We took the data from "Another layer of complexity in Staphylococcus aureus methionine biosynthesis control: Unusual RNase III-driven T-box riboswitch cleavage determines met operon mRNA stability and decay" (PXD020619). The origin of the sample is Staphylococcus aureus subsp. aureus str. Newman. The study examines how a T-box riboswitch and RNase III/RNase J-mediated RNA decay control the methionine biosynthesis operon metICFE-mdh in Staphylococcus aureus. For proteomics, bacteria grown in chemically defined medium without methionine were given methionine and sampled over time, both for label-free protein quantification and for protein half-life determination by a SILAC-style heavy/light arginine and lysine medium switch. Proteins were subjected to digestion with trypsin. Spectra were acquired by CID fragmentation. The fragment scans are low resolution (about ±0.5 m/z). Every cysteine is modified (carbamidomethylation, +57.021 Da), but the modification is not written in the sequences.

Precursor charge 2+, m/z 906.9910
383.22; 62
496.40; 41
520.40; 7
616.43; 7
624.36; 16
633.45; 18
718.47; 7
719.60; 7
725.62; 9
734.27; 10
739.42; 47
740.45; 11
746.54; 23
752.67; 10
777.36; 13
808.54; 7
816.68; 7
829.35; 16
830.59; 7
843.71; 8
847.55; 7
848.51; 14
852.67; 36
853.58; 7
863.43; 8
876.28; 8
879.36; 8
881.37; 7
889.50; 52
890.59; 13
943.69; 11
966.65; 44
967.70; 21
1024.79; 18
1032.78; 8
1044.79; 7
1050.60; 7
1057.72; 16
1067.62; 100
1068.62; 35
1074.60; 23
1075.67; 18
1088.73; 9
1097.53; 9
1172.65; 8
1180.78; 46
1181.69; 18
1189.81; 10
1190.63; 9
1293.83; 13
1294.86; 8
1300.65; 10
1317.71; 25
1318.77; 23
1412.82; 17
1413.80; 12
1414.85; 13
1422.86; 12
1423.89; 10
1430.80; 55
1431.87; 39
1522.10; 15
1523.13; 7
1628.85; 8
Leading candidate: YQVELLTNLDQLPTR(+10)
Estimated probability: 99%
Theoretical neutral mass: 1811.9657 Da
Mass error: +1.0 ppm
Explained intensity: 78%
Bond coverage: 12 of 14
From protein: Uncharacterized protein (NWMN_0347, A0A0H3K6W6)
Protein positions: 207-221
Observed mass: 1811.967 Da
Order taken from the database: Y1-Q2, P13-T14
Peaks accounted for: y9+ (1067.62); y3+ (383.22); b12+ (1430.80); y6+ (739.42); y10+ (1180.78); y8+ (966.65); y4+ (496.40); b12+ isotope (1431.87); y7+ (852.67); y9+ isotope (1068.62); b11+ (1317.71); b11+ isotope (1318.77); b9+ (1074.60); b6+ (746.54); y8+ isotope (967.70); b9+ isotope (1075.67); y10+ isotope (1181.69); b5+ (633.45); b12-H2O+ (1412.82); b9-NH3+ (1057.72); y5+ (624.36); y13+ (1522.10); y11+ (1293.83); y12+ (1422.86); y6+ isotope (740.45); b8-H2O+ (943.69); b10+ (1189.81); y12+ isotope (1423.89); y13-H2O++ (752.67); b11-NH3+ (1300.65); b10+ isotope (1190.63); y11+ isotope (1294.86); b14+ (1628.85); b10-NH3+ (1172.65); b5-NH3+ (616.43); a6+ (718.47); b7+ (847.55); y9-NH3+ (1050.60); y7+ isotope (853.58); y14-H2O++ (816.68); b4+ (520.40); y13+ isotope (1523.13)